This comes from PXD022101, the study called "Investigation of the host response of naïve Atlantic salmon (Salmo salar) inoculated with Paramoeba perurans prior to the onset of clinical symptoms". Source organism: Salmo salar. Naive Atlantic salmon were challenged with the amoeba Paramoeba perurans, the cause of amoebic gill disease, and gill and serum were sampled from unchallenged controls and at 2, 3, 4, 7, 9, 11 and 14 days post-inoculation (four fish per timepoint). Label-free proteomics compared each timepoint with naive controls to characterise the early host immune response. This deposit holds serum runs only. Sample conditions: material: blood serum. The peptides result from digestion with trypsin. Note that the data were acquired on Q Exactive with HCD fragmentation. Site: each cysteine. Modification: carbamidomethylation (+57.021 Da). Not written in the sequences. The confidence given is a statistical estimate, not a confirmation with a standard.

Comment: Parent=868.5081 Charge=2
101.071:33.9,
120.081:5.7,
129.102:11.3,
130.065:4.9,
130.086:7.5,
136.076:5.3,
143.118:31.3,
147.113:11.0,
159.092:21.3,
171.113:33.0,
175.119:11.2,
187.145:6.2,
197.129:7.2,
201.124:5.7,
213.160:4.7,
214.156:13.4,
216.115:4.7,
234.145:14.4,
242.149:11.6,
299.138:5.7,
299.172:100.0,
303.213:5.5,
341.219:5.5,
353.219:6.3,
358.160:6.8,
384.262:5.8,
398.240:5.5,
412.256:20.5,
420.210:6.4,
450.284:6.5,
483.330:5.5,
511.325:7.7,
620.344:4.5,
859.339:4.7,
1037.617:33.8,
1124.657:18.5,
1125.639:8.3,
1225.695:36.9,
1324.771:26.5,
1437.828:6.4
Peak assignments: 175.119 is y1 +R; 303.213 is y2 +K; 450.284 is y3 +F; 1037.617 is y8; 1124.657 is y9 +S; 1225.695 is y10 +T; 1324.771 is y11 +V; 171.113 is b2 +GI; 299.172 is b3 +Q; 412.256 is b4 +I; 511.325 is b5 +V; 143.118 is a2; 384.262 is a4; 483.330 is a5; 201.124 is internal-VT; 213.160 is internal-IV; 214.156 is internal-IQ-CO; 242.149 is internal-IQ; 341.219 is internal-QIV; 101.071 is imm(Q); 120.081 is imm(F); 136.076 is imm(Y)
Potential peptides:
1) GIQIVTSPYTILFKR (99%)
Calculated monoisotopic mass: 1735.0032 Da; Observed mass: 1735.002 Da; Residues the ladder does not order: G1-I2, P8-L12